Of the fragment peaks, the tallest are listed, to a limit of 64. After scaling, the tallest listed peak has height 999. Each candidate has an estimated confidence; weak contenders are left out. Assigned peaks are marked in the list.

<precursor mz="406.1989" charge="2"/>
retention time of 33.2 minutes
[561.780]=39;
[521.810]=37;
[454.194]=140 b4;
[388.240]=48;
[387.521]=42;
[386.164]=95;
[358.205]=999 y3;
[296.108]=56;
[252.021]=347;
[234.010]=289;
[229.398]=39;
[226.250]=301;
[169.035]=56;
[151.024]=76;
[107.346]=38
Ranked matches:
  (-17.03)-QNDIPNK [30%]
  another sequence or form [70%]
Neutral mass: 810.383 Da

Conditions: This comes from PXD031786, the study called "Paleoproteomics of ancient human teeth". Species: Homo sapiens. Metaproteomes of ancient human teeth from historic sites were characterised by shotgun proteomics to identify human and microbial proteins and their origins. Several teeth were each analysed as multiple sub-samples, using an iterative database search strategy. Sample conditions: material: ancient tooth. Digestion of the proteins employed trypsin. Acquisition instrument: Orbitrap Exploris 480.